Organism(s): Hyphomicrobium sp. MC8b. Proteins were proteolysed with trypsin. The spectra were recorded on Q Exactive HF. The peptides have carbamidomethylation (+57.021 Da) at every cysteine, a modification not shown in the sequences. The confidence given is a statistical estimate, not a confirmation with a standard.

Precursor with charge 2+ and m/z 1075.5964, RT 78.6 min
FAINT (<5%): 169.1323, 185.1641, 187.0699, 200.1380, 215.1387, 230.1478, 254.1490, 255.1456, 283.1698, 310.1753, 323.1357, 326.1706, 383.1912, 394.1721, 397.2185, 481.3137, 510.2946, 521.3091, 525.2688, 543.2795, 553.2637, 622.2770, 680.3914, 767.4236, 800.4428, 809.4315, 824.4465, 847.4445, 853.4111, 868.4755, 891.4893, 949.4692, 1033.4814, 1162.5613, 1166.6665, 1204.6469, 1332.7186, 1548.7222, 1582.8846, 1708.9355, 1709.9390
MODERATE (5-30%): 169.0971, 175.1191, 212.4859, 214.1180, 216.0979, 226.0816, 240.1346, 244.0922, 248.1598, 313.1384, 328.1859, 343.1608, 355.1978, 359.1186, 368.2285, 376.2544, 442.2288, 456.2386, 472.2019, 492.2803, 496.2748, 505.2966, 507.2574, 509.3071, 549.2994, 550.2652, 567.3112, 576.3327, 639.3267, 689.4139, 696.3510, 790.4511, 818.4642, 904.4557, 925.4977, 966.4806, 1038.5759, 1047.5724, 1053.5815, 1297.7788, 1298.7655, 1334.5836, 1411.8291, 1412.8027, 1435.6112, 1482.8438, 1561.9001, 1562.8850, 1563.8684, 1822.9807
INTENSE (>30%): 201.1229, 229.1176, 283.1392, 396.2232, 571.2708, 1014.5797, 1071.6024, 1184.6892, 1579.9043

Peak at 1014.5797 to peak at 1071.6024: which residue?
The peaks are 57.0227 apart, matching glycine (G) with residue mass 57.0215.

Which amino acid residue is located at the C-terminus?
It is lysine (K).

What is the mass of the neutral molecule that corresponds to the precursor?
2149.178 Da, found by subtracting 1.00728 from the m/z and multiplying the difference by 2.

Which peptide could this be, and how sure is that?
1. DLVNEPANILGPVELAEKTK 90%

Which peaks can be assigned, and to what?
| m/z | ion |
|---|---|
| 248.1598 | y2 |
| 376.2544 | y3 |
| 505.2966 | y4 |
| 576.3327 | y5 |
| 689.4139 | y6 |
| 818.4642 | y7 |
| 1014.5797 | y9 |
| 1071.6024 | y10 |
| 1184.6892 | y11 |
| 1297.7788 | y12 |
| 1411.8291 | y13 |
| 1482.8438 | y14 |
| 1579.9043 | y15 |
| 790.4511 | y15(2+) |
| 1708.9355 | y16 |
| 1822.9807 | y17 |
| 229.1176 | b2 |
| 328.1859 | b3 |
| 442.2288 | b4 |
| 571.2708 | b5 |
| 853.4111 | b8 |
| 966.4806 | b9 |
| 1332.7186 | b13 |
| 230.1478 | y2-H2O |
| 800.4428 | y7-H2O |
| 1053.5815 | y10-H2O |
| 1166.6665 | y11-H2O |
| 1561.9001 | y15-H2O |
| 1562.8850 | y15-NH3 |
| 310.1753 | b3-H2O |
| 553.2637 | b5-H2O |
| 949.4692 | b9-NH3 |
| 201.1229 | a2 |
| 543.2795 | a5 |
| 169.0971 | PA internal |
| 214.1180 | VN internal |
| 216.0979 | NE-CO internal |
| 226.0816 | NE-H2O internal |
| 244.0922 | NE internal |
| 254.1490 | GPV internal |
| 283.1392 | PAN internal |
| 326.1706 | PVE internal |
| 343.1608 | VNE internal |
| 383.1912 | GPVE internal |
| 396.2232 | PANI internal |
| 509.3071 | PANIL internal |
| 510.2946 | PVELA internal |
| 1709.9390 | y16 isotope |

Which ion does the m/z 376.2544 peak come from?
The peak at m/z 376.2544 is assigned to y3, which represents the last 3 residues (KTK), charge 1+.

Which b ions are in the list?
b2, b3, b4, b5, b8, b9 and b13.

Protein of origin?
Probable cytosol aminopeptidase (pepA, A0A1I7NWD3, Hyphomicrobium facile), residues 192 to 211 (shared; other genes: 1).

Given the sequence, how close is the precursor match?
Against the calculated m/z of 1075.5888, the error is +7.1 ppm.